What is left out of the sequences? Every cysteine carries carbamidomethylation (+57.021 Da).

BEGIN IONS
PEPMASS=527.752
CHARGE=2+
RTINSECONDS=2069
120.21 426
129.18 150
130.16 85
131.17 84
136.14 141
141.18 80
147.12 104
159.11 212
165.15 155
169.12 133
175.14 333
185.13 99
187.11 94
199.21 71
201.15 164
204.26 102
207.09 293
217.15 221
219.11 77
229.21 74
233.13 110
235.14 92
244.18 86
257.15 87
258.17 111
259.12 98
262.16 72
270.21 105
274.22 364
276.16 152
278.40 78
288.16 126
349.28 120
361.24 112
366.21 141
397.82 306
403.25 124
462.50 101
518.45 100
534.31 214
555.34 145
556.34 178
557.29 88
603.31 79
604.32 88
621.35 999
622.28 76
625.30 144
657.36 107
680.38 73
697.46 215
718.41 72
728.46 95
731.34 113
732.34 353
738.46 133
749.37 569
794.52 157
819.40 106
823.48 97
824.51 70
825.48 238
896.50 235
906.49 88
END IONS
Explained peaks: y1 at 175.14 | y2 at 274.22 | y3 at 403.25 | y4 at 534.31 | y5 at 621.35 | y6 at 749.37 | y7 at 896.50 | b2 at 159.11 | y2-NH3 at 257.15 | y5-H2O at 603.31 | y5-NH3 at 604.32 | y6-H2O at 731.34 | y6-NH3 at 732.34 | b2-H2O at 141.18 | b3-H2O at 288.16 | imm. F at 120.21 | y5 isotope at 622.28
Proposed sequence: ASFQSMEVR
Confidence: 99%
Next best: none
PTMs: none
Molecular formula: C44H71N13O15S
Share of listed intensity explained: 43%
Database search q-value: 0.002
Termini: one end was not made by the enzyme
Order not fixed by the main ion series: A1-S2

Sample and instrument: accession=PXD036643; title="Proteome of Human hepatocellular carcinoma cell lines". Sample origin: Homo sapiens. Cells lysed in T-PER with sonication, FASP trypsin digestion, high-pH reversed-phase tip fractionation into six fractions; nanoLC C18 80-min gradient on Orbitrap Fusion Lumos, DDA with HCD and ion-trap MS2. Recorded for this sample: run type: fraction series; strain: HCCLM3; material: cultured cells; health: hepatocellular carcinoma; medium: DMEM with 10% fetal bovine serum; extract: whole-cell lysate tryptic peptides, high-pH reversed-phase fractionated; fraction: 3. The sample was digested using trypsin. Fragmentation mode: HCD. Fragment tolerance: 0.5 m/z.